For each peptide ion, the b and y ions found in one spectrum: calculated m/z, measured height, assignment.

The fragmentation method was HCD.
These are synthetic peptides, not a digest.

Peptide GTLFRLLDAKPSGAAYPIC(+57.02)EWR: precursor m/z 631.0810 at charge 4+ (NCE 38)
159.076 3 b2
175.119 22 y1
272.160 1 b3
325.639 3 y4^2+
361.198 38 y2
419.229 1 b4
430.708 30 y6^2+
458.766 1 b8^2+
490.241 13 y3
494.285 2 b9^2+
575.330 9 b5
606.859 2 b11^2+
650.271 100 y4
678.885 2 b13^2+
688.414 5 b6
714.404 4 b14^2+
749.922 12 b15^2+
763.356 36 y5
801.498 16 b7
831.454 6 b16^2+
860.408 68 y6
916.525 37 b8
987.562 20 b9
1094.509 1 y8
1115.657 15 b10
1212.710 2 b11

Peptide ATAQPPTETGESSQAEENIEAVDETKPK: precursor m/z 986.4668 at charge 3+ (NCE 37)
147.113 12 y1
173.092 100 b2
244.129 9 b3
244.166 71 y2
359.193 4 y6^2+
372.188 21 b4
372.261 26 y3
469.241 4 b5
473.308 25 y4
602.351 29 y5
717.378 38 y6
796.384 3 b8
816.446 19 y7
887.483 39 y8
1016.526 50 y9
1129.610 12 y10
1243.653 16 y11
1245.080 5 y23^2+
1257.559 2 b13
1293.606 25 y24^2+
1372.695 12 y12
1501.738 9 y13
1572.775 10 y14

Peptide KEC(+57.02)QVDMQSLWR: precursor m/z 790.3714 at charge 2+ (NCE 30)
175.119 30 y1
258.145 12 b2
361.198 20 y2
418.175 11 b3
474.282 9 y3
546.234 8 b4
561.314 28 y4
645.302 18 b5
661.803 9 y10^2+
689.373 24 y5
726.324 1 y11^2+
760.329 32 b6
820.413 76 y6
891.370 6 b7
935.440 100 y7
1019.428 6 b8
1034.509 68 y8
1106.460 4 b9
1162.567 36 y9
1219.545 8 b10
1322.598 62 y10
1405.624 4 b11
1451.641 47 y11

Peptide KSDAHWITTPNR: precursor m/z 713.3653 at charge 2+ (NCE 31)
175.119 100 y1
216.134 7 b2
331.161 20 b3
386.215 20 y3
402.198 8 b4
487.262 16 y4
512.770 9 y8^2+
539.257 39 b5
548.288 7 y9^2+
588.310 42 y5
649.318 21 y11^2+
701.394 56 y6
725.337 12 b6
838.421 21 b7
887.473 69 y7
1024.532 23 y8
1095.569 15 y9
1251.612 12 b11
1297.628 7 y11